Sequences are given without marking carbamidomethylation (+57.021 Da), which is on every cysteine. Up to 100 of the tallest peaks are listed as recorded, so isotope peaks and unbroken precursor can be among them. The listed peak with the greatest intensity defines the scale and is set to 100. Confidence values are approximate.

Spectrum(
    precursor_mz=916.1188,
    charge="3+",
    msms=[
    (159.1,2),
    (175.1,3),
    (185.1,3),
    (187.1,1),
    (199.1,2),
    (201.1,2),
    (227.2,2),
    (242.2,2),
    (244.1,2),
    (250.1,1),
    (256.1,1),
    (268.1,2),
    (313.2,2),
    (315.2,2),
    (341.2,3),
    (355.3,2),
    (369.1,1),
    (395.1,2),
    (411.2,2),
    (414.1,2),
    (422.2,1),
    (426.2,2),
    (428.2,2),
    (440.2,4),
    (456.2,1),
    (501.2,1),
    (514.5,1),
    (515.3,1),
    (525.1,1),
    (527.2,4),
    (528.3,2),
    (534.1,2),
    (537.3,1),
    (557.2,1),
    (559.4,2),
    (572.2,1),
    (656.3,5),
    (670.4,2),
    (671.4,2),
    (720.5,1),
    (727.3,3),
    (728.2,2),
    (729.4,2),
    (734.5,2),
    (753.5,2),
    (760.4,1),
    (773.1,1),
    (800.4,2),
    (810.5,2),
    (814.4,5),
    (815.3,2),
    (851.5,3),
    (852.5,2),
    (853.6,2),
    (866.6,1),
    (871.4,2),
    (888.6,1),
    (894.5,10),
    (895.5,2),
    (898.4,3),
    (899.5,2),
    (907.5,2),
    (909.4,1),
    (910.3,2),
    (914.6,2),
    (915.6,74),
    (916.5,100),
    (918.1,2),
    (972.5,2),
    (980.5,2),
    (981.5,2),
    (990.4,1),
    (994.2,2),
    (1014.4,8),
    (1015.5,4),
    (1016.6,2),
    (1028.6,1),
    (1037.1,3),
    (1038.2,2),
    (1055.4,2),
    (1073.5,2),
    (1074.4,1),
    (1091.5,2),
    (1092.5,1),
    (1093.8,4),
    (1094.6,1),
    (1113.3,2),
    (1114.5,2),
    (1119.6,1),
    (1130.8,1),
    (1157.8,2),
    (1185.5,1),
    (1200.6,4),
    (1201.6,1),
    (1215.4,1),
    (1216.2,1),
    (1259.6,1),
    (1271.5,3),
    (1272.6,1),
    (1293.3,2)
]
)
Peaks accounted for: 1014.4 y10 | 814.4 y8 | 656.3 y6 | 527.2 y5 | 1015.5 y10 isotope | 440.2 y4 | 1200.6 y12 | 727.3 y7 | 185.1 y1 | 815.3 y8 isotope | 159.1 b2 | 1073.5 b12-H2O | 1091.5 b12 | 728.2 y7 isotope | 910.3 precursor-H2O^3+ | 528.3 y5 isotope | 501.2 b6-H2O | 1092.5 b12 isotope | 572.2 b7-H2O | 1074.4 b12-H2O isotope | 990.4 b11 | 422.2 y4-H2O | 1201.6 y12 isotope
Suggested sequence: GTTATSAQANSTPTSVASVVTSAESPASR[Label:13C(6)15N(4)], probability 99%
Chemical formula: C104[13C]6H186N30[15N]4O47
Matched intensity: 17%
Bond coverage: 11 of 28
Source protein: Transcriptional repressor p66-alpha (GATAD2A, Q86YP4)
Protein's organism: Homo sapiens
Stretches of unproven order: G1-T2, T3-S11, P13-A17, S18-V19, V20-T21, P26-S28

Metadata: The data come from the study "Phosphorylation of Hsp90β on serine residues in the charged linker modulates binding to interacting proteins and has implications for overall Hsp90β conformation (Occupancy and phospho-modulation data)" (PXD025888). Sample organism: Homo sapiens. Analysis was carried out on Orbitrap Fusion. The fragment scans are low resolution (about ±0.5 m/z).